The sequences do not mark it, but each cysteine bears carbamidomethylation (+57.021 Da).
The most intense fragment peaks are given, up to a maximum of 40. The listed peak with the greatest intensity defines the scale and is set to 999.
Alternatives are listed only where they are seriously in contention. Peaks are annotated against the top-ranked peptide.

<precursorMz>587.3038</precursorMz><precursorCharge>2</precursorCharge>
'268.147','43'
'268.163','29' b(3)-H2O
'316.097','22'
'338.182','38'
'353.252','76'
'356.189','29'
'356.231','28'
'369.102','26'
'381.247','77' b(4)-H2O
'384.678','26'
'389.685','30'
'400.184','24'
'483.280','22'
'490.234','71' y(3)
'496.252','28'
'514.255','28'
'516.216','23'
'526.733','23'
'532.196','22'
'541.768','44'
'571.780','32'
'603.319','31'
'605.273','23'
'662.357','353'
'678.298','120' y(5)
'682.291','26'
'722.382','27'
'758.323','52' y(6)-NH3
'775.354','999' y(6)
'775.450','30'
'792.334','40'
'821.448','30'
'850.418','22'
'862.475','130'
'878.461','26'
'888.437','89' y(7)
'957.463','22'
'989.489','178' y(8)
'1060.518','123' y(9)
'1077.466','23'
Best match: IATLPGMWER
Assignment confidence: near certain
Modifications: none | Molecular formula: C53H84N14O14S | Theoretical neutral mass: 1172.6012 Da | Mass error: -7.0 ppm | Bond coverage: 6 of 9 | Protein: Kynurenine--oxoglutarate transaminase 3 (Kyat3, Q71RI9) | Protein positions: 263-272 | Taxon: Mus musculus

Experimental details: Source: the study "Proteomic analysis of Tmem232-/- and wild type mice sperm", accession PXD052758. Sample origin: Mus musculus. Sample conditions: material: sperm from caudal epididymis; time: 8 weeks old; multiplexed genotypes: Tmem232 knockout and wild type. Peptides were produced with trypsin as the protease. What were the spectra measured on? timsTOF Pro. Fragment peaks have been charge-reduced to 1+ wherever their charge could be determined.